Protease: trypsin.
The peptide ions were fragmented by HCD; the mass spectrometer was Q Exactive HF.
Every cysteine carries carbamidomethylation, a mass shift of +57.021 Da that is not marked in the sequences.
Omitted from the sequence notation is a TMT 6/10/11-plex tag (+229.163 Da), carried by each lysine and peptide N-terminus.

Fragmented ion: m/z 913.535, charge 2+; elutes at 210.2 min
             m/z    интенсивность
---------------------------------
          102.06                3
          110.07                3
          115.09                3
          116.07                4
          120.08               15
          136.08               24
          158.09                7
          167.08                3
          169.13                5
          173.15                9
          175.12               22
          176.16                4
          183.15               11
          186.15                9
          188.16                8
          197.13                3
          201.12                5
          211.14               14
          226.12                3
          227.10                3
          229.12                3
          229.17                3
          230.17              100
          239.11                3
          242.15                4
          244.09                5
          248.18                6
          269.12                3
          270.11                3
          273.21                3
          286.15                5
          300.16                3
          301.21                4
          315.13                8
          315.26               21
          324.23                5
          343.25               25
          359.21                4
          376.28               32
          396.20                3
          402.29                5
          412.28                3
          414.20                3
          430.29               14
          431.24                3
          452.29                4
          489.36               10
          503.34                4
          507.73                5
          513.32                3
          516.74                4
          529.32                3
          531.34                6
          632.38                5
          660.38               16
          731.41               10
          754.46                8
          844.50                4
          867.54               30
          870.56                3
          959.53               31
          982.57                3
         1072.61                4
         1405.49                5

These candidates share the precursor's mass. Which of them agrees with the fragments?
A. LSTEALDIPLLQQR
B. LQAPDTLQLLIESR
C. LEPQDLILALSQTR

Choice A (LSTEALDIPLLQQR).

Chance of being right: 99%
Marked peaks: y1 (175.12), y3 (431.24), y6 (754.46), y7 (867.54), y8 (982.57), b1 (343.25), b2 (430.29), b3 (531.34), b4 (660.38), b5 (731.41), b6 (844.50), b7 (959.53), b8 (1072.61), y1-17 (158.09), y2-17 (286.15), b2-18 (412.28), b3-18 (513.32), a1 (315.26), a2 (402.29), a3 (503.34), a4 (632.38), int(ALD) (300.16), int(IPL) (324.23), int(PLLQ) (452.29), imm(E) (102.06), whole tag (230.17)